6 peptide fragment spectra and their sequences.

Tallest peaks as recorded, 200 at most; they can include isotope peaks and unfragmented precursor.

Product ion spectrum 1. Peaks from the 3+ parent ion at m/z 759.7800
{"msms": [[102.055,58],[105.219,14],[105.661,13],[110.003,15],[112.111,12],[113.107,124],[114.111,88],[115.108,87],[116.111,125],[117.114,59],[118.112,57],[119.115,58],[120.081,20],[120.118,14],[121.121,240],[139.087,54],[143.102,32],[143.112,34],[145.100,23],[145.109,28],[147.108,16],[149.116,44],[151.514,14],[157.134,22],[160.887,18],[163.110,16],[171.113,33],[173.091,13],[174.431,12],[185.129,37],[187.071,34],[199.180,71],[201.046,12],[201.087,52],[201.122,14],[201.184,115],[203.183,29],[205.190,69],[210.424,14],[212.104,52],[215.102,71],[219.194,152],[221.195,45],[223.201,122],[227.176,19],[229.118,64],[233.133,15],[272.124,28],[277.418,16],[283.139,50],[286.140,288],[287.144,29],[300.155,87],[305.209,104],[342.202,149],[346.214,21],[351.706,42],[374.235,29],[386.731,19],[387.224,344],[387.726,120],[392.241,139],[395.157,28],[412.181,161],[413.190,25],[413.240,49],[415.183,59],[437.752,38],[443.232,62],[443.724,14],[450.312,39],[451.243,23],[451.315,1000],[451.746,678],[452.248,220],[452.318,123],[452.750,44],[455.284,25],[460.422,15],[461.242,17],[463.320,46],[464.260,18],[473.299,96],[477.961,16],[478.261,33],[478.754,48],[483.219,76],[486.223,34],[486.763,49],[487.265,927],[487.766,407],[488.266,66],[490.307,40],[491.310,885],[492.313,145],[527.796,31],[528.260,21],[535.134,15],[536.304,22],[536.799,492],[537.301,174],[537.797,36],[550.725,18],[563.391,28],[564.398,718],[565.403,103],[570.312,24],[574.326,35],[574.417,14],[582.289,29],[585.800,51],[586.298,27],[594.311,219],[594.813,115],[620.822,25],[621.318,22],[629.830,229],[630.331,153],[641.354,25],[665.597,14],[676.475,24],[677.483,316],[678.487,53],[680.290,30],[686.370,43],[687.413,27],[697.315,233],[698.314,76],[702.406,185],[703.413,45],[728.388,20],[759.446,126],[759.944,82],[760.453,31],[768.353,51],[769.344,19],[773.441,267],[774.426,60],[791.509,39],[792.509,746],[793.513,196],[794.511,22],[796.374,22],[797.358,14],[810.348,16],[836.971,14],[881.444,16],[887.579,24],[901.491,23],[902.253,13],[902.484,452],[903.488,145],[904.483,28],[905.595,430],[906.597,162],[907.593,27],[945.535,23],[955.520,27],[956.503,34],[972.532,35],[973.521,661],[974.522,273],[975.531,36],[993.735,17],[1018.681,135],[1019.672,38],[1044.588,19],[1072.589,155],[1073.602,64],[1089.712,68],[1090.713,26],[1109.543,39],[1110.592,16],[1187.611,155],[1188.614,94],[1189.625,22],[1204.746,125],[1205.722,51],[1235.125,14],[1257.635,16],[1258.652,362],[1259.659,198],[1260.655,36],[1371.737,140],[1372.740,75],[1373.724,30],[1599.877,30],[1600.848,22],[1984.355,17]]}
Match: (itraq8)-SVPNAEAVDALIDLIK(itraq8) selected as M+1 (99%)
Modified residues: an iTRAQ 8-plex tag on the N-terminus and an iTRAQ 8-plex tag on K16
Backbone bonds with an ion: 14 of 15
Precursor neutral mass: 2276.318 Da (M+1 peak)
Peak identities:
102.055: Imm-E
113.107: reporter
114.111: reporter
115.108: reporter
116.111: reporter
117.114: reporter
118.112: reporter
119.115: reporter
120.118: reporter
121.121: reporter
157.134: int. AL-CO
171.113: int. AV
173.091: int. AE-CO
185.129: int. AL
187.071: int. DA
199.180: int. LI-CO
201.087: int. AE
201.122: int. ID-CO
212.104: int. PN
215.102: int. VD
227.176: int. LI
229.118: int. ID
272.124: int. AEA
283.139: int. PNA
286.140: int. AVD
287.144: int. AVD isotope
300.155: int. EAV
305.209: intact tag
342.202: int. LID
392.241: b1
412.181: int. PNAE
413.240: int. DALI
415.183: int. EAVD
451.315: y1
452.318: y1 isotope
455.284: int. LIDL
463.320: a2
473.299: b2-H2O
483.219: int. PNAEA
491.310: b2
492.313: b2 isotope
564.398: y2
565.403: y2 isotope
582.289: int. PNAEAV
677.483: y3
678.487: y3 isotope
702.406: b4
703.413: b4 isotope
759.446: precursor(3+)
773.441: b5
792.509: y4
793.513: y4 isotope
794.511: y4 2nd isotope
887.579: y5-H2O
902.484: b6
903.488: b6 isotope
905.595: y5
906.597: y5 isotope
907.593: y5 2nd isotope
956.503: b7-NH3
973.521: b7
974.522: b7 isotope
975.531: b7 2nd isotope
1018.681: y6
1044.588: a8
1072.589: b8
1089.712: y7
1090.713: y7 isotope
1187.611: b9
1188.614: b9 isotope
1189.625: b9 2nd isotope
1204.746: y8
1258.652: b10
1259.659: b10 isotope
1260.655: b10 2nd isotope
1371.737: b11
1372.740: b11 isotope

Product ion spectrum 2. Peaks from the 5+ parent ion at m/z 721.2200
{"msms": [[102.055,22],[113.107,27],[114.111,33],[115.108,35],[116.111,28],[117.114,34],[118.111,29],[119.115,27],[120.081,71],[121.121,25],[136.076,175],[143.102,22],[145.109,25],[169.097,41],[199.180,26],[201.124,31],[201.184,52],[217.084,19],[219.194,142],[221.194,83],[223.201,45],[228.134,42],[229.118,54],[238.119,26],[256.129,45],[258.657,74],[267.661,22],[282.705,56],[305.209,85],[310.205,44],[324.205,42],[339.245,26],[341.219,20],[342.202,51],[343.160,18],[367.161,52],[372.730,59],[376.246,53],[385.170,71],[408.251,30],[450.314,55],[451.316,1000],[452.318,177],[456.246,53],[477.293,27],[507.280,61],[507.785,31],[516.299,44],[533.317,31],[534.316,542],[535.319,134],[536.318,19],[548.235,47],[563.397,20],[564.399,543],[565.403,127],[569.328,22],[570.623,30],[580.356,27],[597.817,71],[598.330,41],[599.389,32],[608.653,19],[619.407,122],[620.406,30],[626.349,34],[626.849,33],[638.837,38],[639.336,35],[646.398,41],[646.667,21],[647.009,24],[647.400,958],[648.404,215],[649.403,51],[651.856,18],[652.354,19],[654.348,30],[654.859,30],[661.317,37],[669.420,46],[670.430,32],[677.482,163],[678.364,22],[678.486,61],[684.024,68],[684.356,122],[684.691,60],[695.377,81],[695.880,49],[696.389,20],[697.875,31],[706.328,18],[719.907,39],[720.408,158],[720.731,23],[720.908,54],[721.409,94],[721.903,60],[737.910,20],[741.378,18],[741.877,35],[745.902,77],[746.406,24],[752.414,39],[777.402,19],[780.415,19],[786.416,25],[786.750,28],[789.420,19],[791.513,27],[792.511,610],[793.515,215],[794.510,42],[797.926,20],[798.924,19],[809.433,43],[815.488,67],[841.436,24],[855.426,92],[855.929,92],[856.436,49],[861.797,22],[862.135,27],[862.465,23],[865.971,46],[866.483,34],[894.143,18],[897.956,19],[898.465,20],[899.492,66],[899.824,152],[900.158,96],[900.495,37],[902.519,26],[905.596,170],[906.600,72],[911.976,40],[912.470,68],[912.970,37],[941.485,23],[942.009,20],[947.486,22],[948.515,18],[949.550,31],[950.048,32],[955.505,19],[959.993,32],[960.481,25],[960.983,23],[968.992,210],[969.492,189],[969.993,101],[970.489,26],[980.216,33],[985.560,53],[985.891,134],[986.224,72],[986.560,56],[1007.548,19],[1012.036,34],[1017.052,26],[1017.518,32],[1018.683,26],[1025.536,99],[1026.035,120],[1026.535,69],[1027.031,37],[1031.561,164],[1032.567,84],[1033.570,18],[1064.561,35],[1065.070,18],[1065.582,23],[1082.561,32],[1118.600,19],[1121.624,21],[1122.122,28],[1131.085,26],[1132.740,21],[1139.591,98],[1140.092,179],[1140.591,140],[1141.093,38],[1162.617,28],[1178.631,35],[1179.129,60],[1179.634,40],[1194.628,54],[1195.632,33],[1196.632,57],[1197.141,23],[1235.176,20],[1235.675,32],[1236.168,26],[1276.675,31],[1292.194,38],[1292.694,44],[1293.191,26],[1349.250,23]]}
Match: (itraq8)-ATGIPASEYLSAK(itraq8)DDLDLNLIDLIK(itraq8) selected as M+1 (85%); else something else (15%)
Modified residues: an iTRAQ 8-plex tag on the N-terminus, an iTRAQ 8-plex tag on K13 and an iTRAQ 8-plex tag on K25
Backbone bonds with an ion: 18 of 24
Protein's organism: Phaeodactylum tricornutum
Precursor neutral mass: 3601.064 Da (M+1 peak)
Peak identities:
102.055: Imm-E
113.107: reporter
114.111: reporter
115.108: reporter
116.111: reporter
117.114: reporter
118.111: reporter
119.115: reporter
121.121: reporter
136.076: Imm-Y
169.097: int. PA
201.124: int. LS
228.134: int. LN
229.118: int. DL
238.119: int. PAS-H2O
256.129: int. PAS
282.705: y2(2+)
305.209: intact tag
339.245: y3(2+)
341.219: int. LNL
342.202: int. LDL
343.160: int. DLN
376.246: b1
385.170: int. PASE
451.316: y1
452.318: y1 isotope
456.246: int. LDLN
477.293: b2
516.299: b3-H2O
534.316: b3
535.319: b3 isotope
536.318: b3 2nd isotope
548.235: int. PASEY
564.399: y2
565.403: y2 isotope
619.407: a4
620.406: a4 isotope
647.400: b4
648.404: b4 isotope
649.403: b4 2nd isotope
661.317: int. PASEYL
677.482: y3
678.486: y3 isotope
792.511: y4
793.515: y4 isotope
815.488: b6
902.519: b7
905.596: y5
906.600: y5 isotope
949.550: b13(2+)
950.048: b13(2+) isotope
985.560: y21(3+)
985.891: y21(3+) isotope
986.224: y21(3+) 2nd isotope
986.560: y21(3+) 3rd isotope
1018.683: y6
1031.561: b8
1032.567: b8 isotope
1033.570: b8 2nd isotope
1064.561: b15(2+)
1065.070: b15(2+) isotope
1178.631: b17(2+)
1179.129: b17(2+) isotope
1179.634: b17(2+) 2nd isotope
1194.628: b9
1195.632: b9 isotope
1235.176: b18(2+)
1235.675: b18(2+) isotope
1236.168: b18(2+) 2nd isotope
1292.194: b19(2+)
1292.694: b19(2+) isotope
1293.191: b19(2+) 2nd isotope

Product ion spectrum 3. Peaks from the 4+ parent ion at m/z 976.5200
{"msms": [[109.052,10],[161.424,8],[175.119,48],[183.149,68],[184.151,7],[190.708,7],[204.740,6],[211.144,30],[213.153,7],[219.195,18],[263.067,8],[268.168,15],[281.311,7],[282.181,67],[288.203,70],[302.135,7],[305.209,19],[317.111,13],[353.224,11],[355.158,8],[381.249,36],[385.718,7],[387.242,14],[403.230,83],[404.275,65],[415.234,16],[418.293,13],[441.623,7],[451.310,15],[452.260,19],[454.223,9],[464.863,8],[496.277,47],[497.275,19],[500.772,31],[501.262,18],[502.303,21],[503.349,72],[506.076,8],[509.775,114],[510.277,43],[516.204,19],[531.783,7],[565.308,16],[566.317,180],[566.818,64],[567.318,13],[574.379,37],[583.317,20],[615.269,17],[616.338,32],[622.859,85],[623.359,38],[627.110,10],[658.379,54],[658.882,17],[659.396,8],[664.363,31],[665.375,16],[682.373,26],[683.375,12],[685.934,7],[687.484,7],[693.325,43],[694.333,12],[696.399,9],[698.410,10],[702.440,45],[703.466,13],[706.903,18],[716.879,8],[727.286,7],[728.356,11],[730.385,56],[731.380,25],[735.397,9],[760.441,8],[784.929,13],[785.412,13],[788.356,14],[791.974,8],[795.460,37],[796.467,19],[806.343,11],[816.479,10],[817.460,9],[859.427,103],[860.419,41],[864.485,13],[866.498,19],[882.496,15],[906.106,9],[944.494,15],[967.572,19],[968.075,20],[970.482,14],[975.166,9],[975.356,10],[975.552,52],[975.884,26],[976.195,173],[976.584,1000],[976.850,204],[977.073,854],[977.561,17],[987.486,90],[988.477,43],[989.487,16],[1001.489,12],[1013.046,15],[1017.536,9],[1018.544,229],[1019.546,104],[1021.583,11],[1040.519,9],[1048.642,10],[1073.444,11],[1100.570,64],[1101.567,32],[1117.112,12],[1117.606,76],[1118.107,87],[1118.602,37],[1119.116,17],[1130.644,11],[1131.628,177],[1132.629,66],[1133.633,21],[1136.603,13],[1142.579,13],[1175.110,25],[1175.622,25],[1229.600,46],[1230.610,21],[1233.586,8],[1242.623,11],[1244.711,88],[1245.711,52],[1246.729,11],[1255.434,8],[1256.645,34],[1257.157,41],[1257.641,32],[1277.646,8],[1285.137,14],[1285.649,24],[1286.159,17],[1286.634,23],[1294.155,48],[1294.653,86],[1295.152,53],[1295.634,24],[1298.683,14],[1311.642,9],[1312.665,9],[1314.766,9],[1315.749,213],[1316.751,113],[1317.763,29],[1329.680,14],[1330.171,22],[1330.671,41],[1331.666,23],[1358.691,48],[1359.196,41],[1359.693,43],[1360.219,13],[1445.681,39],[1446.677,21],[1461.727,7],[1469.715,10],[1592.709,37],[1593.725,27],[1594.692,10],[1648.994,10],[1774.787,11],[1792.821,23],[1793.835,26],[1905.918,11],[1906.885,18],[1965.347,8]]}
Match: (itraq8)-VVAQNSDLLAPIAVDSVLSLM(ox)DTELQENNVDLR selected as M+1 (99%)
Modified residues: an iTRAQ 8-plex tag on the N-terminus and oxidation on M21
Backbone bonds with an ion: 24 of 32
Protein's organism: Phaeodactylum tricornutum
Precursor neutral mass: 3902.051 Da (M+1 peak)
Peak identities:
175.119: y1
183.149: int. PI-CO
184.151: int. PI-CO isotope
211.144: int. PI
263.067: int. M(ox)D
282.181: int. LAP
288.203: y2
302.135: int. VDS
317.111: int. NSD
381.249: int. PIAV
403.230: y3
404.275: b1
496.277: int. PIAVD
502.303: y4
503.349: b2
574.379: b3
616.338: y5
702.440: b4
730.385: y6
788.356: y13-NH3(2+)
816.479: b5
859.427: y7
987.486: y8
1018.544: b7
1019.546: b7 isotope
1100.570: y9
1101.567: y9 isotope
1131.628: b8
1132.629: b8 isotope
1133.633: b8 2nd isotope
1229.600: y10
1230.610: y10 isotope
1244.711: b9
1245.711: b9 isotope
1285.137: y23-H2O(2+)
1285.649: y23-NH3(2+)
1286.159: y23-NH3(2+) isotope
1294.155: y23(2+)
1294.653: y23(2+) isotope
1295.152: y23(2+) 2nd isotope
1312.665: y11-H2O
1315.749: b10
1316.751: b10 isotope
1317.763: b10 2nd isotope
1329.680: y24(2+)
1330.171: y24(2+) isotope
1330.671: y11
1331.666: y11 isotope
1445.681: y12
1446.677: y12 isotope
1592.709: y13
1593.725: y13 isotope
1792.821: y15
1793.835: y15 isotope
1905.918: y16

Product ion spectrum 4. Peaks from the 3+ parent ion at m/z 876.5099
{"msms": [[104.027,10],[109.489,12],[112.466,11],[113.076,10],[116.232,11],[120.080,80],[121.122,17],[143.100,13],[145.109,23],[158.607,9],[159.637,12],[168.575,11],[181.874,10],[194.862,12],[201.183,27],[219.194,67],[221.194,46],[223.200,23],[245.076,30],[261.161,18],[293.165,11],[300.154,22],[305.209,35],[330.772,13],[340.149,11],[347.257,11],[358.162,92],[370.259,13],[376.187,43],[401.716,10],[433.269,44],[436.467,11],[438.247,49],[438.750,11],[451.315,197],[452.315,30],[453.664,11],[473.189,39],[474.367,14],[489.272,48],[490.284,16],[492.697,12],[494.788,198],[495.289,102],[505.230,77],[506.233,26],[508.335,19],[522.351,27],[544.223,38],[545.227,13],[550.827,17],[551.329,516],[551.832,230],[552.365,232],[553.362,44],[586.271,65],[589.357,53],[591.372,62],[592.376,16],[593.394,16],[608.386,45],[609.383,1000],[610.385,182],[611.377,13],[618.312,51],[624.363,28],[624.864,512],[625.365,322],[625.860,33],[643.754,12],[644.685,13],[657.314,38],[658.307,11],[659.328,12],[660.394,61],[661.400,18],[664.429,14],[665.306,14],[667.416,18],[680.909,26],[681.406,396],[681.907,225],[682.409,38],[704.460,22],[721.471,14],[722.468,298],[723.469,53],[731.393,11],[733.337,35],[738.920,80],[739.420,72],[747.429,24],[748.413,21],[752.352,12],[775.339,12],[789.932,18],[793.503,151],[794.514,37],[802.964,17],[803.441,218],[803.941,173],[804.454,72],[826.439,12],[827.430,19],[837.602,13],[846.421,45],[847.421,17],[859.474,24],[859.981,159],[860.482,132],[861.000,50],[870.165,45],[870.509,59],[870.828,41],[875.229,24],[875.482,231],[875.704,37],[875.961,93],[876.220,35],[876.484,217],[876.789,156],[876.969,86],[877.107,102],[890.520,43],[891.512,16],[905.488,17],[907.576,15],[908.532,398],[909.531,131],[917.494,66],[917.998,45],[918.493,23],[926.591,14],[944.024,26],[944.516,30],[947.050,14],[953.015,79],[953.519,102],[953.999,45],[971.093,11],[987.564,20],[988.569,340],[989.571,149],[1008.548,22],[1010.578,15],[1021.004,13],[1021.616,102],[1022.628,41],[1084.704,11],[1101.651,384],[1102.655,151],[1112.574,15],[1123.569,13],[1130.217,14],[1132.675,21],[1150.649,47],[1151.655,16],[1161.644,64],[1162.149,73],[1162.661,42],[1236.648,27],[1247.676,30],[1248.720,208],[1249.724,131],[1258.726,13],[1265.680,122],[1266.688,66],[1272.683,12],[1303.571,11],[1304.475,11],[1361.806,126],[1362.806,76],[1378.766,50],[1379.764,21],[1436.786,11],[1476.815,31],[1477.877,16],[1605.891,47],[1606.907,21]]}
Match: (itraq8)-QGVASGAILFIDEIDAIGTK(itraq8) selected as M+1 (99%)
Modified residues: an iTRAQ 8-plex tag on the N-terminus and an iTRAQ 8-plex tag on K20
Backbone bonds with an ion: 17 of 19
Protein's organism: Phaeodactylum tricornutum
Precursor neutral mass: 2626.508 Da (M+1 peak)
Peak identities:
121.122: reporter
245.076: int. DE
300.154: int. IDA
305.209: intact tag
340.149: int. IDE-H2O
358.162: int. IDE
376.187: int. FID
433.269: b1
451.315: y1
452.315: y1 isotope
473.189: int. DEID
489.272: int. LFID
490.284: b2
505.230: int. FIDE
506.233: int. FIDE isotope
552.365: y2
589.357: b3
591.372: y3-H2O
592.376: y3-H2O isotope
609.383: y3
610.385: y3 isotope
660.394: b4
661.400: b4 isotope
704.460: y4-H2O
722.468: y4
723.469: y4 isotope
747.429: b5
793.503: y5
870.165: precursor-H2O(3+)
890.520: y6-H2O
891.512: y6-NH3
908.532: y6
909.531: y6 isotope
988.569: b8
989.571: b8 isotope
1021.616: y7
1022.628: y7 isotope
1101.651: b9
1102.655: b9 isotope
1150.649: y8
1151.655: y8 isotope
1247.676: y9-H2O
1248.720: b10
1249.724: b10 isotope
1265.680: y9
1266.688: y9 isotope
1361.806: b11
1362.806: b11 isotope
1378.766: y10
1379.764: y10 isotope
1476.815: b12

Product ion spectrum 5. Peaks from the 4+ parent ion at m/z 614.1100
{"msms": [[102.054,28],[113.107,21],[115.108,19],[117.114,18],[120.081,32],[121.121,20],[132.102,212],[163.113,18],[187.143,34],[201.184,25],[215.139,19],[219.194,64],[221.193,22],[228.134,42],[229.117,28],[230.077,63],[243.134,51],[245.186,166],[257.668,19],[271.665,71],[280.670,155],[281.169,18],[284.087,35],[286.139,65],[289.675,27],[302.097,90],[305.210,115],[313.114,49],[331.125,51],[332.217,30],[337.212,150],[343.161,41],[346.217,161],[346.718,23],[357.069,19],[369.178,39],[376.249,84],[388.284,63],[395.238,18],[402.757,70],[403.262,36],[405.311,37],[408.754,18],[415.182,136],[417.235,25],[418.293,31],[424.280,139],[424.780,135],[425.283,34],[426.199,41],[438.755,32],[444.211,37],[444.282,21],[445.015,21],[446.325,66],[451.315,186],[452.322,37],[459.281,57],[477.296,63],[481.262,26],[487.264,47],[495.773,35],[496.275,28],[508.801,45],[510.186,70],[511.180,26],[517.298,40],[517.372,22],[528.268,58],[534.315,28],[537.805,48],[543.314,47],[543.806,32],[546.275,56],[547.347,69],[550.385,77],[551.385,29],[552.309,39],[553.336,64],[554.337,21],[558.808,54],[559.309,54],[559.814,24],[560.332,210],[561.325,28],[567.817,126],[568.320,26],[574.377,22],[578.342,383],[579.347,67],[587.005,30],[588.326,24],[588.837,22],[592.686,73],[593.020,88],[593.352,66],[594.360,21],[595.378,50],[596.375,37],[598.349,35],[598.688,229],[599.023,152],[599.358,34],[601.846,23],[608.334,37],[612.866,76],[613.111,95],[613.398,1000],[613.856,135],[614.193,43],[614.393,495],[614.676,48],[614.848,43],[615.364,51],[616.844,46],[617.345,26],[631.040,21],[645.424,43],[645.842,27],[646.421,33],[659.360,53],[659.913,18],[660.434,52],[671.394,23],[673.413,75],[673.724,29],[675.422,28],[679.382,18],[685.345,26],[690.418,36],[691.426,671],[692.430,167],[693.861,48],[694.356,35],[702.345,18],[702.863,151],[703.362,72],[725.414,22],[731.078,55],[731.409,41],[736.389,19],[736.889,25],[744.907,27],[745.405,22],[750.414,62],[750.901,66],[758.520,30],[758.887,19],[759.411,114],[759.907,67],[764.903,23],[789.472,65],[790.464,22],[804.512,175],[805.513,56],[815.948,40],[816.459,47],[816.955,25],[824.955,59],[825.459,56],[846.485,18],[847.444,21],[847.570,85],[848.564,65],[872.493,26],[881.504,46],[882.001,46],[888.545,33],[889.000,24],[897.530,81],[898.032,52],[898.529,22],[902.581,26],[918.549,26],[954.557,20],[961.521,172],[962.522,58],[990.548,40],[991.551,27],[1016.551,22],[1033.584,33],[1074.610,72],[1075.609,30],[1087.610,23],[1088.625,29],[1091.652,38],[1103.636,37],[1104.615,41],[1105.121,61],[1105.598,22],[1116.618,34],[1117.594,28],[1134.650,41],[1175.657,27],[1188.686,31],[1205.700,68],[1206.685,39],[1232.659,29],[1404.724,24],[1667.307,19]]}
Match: (itraq8)-ATTLINDTINK(itraq8)LEGDLL selected as M+1 (99%)
Modified residues: an iTRAQ 8-plex tag on the N-terminus and an iTRAQ 8-plex tag on K11
Backbone bonds with an ion: 14 of 16
Protein's organism: Phaeodactylum tricornutum
Precursor neutral mass: 2452.411 Da (M+1 peak)
Peak identities:
102.054: Imm-E
113.107: reporter
115.108: reporter
117.114: reporter
121.121: reporter
132.102: y1
245.186: y2
284.087: int. EGD-H2O
286.139: int. GDL
302.097: int. EGD
305.210: intact tag
313.114: int. NDT-H2O
331.125: int. NDT
343.161: int. IND
376.249: b1
415.182: int. LEGD
417.235: y4
444.211: int. INDT
459.281: b2-H2O
477.296: b2
528.268: y5-H2O
546.275: y5
560.332: b3-H2O
578.342: b3
579.347: b3 isotope
613.856: precursor(4+)
659.360: y6
660.434: int. INK(itraq8)
673.413: b4-H2O
691.426: b4
692.430: b4 isotope
759.411: y11-NH3(2+)
759.907: y11-NH3(2+) isotope
789.472: int. NK(itraq8)LE
804.512: b5
805.513: b5 isotope
815.948: y12-H2O(2+)
824.955: y12(2+)
825.459: y12(2+) isotope
872.493: y13-H2O(2+)
881.504: y13(2+)
882.001: y13(2+) isotope
897.530: b11(2+)
898.032: b11(2+) isotope
898.529: b11(2+) 2nd isotope
918.549: b6
1016.551: b7-NH3
1033.584: b7
1091.652: y7
1104.615: b15(2+)
1105.121: b15(2+) isotope
1116.618: b8-H2O
1117.594: b8-NH3
1188.686: y8-NH3
1205.700: y8

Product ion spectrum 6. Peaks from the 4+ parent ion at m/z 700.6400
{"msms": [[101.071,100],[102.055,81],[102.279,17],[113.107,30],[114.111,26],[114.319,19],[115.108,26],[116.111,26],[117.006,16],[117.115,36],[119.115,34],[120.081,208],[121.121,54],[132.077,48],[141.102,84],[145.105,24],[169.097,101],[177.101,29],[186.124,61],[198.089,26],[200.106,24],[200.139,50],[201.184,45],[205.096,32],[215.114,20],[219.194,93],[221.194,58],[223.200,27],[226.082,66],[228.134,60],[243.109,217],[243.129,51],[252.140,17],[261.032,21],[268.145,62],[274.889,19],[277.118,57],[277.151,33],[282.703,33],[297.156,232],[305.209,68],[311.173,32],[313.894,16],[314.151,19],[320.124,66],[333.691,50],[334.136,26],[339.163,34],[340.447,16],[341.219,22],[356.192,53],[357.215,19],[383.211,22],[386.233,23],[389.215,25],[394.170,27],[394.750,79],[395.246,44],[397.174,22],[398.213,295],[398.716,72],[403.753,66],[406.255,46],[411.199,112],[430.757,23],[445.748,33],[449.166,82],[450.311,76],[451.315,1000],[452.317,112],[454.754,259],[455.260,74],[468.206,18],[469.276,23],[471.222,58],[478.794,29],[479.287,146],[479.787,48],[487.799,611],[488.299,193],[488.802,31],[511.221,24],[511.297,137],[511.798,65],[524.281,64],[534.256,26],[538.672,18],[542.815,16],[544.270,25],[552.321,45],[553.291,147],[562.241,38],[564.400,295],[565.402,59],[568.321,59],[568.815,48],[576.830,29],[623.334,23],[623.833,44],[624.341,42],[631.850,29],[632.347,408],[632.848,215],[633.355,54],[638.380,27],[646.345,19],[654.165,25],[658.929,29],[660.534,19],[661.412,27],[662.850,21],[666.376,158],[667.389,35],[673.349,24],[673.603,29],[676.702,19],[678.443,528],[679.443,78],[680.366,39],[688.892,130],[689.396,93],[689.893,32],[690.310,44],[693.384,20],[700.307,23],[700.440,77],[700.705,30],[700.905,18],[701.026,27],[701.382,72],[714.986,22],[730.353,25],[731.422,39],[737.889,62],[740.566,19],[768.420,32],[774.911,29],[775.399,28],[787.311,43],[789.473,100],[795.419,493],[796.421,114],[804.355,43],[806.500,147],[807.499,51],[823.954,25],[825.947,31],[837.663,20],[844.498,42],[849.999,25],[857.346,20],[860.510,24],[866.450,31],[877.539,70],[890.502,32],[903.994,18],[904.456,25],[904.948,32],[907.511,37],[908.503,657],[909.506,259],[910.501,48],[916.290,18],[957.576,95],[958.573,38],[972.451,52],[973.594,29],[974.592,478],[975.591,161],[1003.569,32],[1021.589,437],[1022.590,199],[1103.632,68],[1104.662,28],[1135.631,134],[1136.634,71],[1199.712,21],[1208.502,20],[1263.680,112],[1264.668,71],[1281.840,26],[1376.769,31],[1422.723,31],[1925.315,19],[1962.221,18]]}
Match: (itraq8)-TM(ox)LELLNQLDGFEPAQNIK(itraq8) selected as M+1 (99%)
Modified residues: an iTRAQ 8-plex tag on the N-terminus, oxidation on M2 and an iTRAQ 8-plex tag on K19
Backbone bonds with an ion: 16 of 18
Protein's organism: Phaeodactylum tricornutum
Precursor neutral mass: 2798.531 Da (M+1 peak)
Peak identities:
101.071: Imm-Q
102.055: Imm-E
113.107: reporter
114.111: reporter
115.108: reporter
116.111: reporter
117.115: reporter
119.115: reporter
121.121: reporter
141.102: int. PA-CO
169.097: int. PA
177.101: int. GF-CO
200.139: int. LN-CO
205.096: int. GF
215.114: int. NQ-CO
228.134: int. LN
243.109: int. NQ
277.118: int. FE
282.703: y2(2+)
297.156: int. PAQ
305.209: intact tag
320.124: int. DGF
334.136: int. GFE
341.219: int. LLN
356.192: int. LNQ
395.246: y4-NH3(2+)
403.753: y4(2+)
406.255: b1
411.199: int. PAQN
430.757: y5-NH3(2+)
449.166: int. DGFE
451.315: y1
452.317: y1 isotope
469.276: int. LLNQ
479.287: y6-NH3(2+)
479.787: y6-NH3(2+) isotope
487.799: y6(2+)
488.299: y6(2+) isotope
488.802: y6(2+) 2nd isotope
524.281: int. PAQNI
552.321: y7(2+)
553.291: b2
564.400: y2
565.402: y2 isotope
638.380: a3
661.412: y3-NH3
666.376: b3
678.443: y3
679.443: y3 isotope
731.422: b4-CH4SO
768.420: y11(2+)
789.473: y4-NH3
795.419: b4
796.421: b4 isotope
806.500: y4
807.499: y4 isotope
860.510: y5-NH3
877.539: y5
890.502: b5-H2O
908.503: b5
909.506: b5 isotope
974.592: y6
975.591: y6 isotope
1003.569: b6-H2O
1021.589: b6
1022.590: b6 isotope
1103.632: y7
1135.631: b7
1136.634: b7 isotope
1263.680: b8
1376.769: b9

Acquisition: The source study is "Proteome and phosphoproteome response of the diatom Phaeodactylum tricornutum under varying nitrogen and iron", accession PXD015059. In terms of species, the sample is from Phaeodactylum tricornutum. The peptides come from proteins digested with trypsin. Instrument | LTQ Orbitrap Velos.